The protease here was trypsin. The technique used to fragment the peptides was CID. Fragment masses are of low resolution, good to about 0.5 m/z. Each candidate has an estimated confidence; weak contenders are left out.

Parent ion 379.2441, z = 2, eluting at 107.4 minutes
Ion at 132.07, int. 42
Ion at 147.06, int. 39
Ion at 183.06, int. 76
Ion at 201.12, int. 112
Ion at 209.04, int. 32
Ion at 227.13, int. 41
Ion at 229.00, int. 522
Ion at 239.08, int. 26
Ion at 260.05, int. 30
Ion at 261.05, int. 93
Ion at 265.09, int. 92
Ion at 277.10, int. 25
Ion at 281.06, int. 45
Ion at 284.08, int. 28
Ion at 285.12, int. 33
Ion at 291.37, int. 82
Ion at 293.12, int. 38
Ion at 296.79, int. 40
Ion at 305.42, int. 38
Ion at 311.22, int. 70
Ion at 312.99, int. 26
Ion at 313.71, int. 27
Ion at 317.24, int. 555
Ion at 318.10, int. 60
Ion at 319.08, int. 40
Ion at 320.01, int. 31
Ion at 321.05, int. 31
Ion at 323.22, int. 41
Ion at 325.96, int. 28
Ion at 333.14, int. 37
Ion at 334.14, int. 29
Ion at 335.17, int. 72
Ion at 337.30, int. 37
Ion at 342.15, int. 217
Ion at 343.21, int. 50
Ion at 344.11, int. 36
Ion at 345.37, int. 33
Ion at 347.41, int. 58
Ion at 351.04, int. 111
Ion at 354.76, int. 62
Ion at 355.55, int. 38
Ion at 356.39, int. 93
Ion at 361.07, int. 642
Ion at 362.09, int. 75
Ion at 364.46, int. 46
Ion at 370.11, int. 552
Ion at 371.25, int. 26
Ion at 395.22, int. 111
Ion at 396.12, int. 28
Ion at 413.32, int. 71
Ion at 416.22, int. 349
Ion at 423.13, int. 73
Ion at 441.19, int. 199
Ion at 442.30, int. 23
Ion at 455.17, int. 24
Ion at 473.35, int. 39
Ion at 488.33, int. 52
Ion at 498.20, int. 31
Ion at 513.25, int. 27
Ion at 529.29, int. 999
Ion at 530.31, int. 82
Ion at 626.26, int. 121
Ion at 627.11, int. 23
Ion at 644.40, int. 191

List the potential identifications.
{"LDLVGKI": "confident"}

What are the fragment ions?
132.07 -> y1 | 201.12 -> a2 | 229.00 -> b2 | 260.05 -> y2 | 265.09 -> y5^2 | 317.24 -> y3 | 342.15 -> b3 | 370.11 -> parent-H2O^2 | 416.22 -> y4 | 441.19 -> b4 | 442.30 -> b4 iso1 | 498.20 -> b5 | 529.29 -> y5 | 530.31 -> y5 iso1 | 626.26 -> b6 | 627.11 -> b6 iso1 | 644.40 -> y6

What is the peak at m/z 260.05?
m/z 260.05 is due to y2, that is, the last 2 residues (KI), charge 1+.

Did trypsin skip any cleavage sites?
1, on the C-terminal side of K6.

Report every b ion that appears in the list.
b2, b3, b4, b5 and b6.